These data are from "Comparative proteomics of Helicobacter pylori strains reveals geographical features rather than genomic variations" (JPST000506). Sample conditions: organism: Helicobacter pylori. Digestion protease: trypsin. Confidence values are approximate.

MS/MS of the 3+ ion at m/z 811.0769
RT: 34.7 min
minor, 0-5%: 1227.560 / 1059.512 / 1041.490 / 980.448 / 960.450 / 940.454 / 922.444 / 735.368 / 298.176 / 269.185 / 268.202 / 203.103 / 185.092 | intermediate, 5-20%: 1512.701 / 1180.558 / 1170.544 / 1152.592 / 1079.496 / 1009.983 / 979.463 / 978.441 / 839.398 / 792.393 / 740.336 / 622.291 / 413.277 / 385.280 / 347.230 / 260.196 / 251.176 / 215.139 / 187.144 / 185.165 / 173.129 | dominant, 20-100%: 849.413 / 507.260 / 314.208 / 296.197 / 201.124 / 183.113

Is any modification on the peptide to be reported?
Yes, this peptide carries carbamidomethylation on C19.

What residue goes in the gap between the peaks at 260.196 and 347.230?
gap=87.034; residue=serine (S); residue mass=87.032

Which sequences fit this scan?
1. VTIVPENRNEVTTEGGLDC[Carbamidomethyl]SLK (0.99)

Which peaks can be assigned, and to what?
260.196	y(2) +LK
347.230	y(3) +S
507.260	y(4) +C[Carbamidomethyl]
622.291	y(5) +D
735.368	y(6) +L
792.393	y(7) +G
849.413	y(8) +G
978.441	y(9) +E
1079.496	y(10) +T
1180.558	y(11) +T
1009.983	y(18)++
1059.512	y(19)++ +V
201.124	b(2) +VT
314.208	b(3) +I
413.277	b(4) +V
1152.592	b(10)
960.450	y(9)-H2O
183.113	b(2)-H2O
296.197	b(3)-H2O
173.129	a(2)
385.280	a(4)
185.092	TT-H2O internal
187.144	TI-CO internal
203.103	TT internal
215.139	TI internal
740.336	PENRNE internal

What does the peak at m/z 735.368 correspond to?
m/z 735.368 represents y(6), namely the last 6 residues (LDCSLK), charge 1+.

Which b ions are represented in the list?
b2, b3, b4 and b10.

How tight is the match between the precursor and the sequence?
m/z (calc) = 811.0760; error = +1.2 ppm.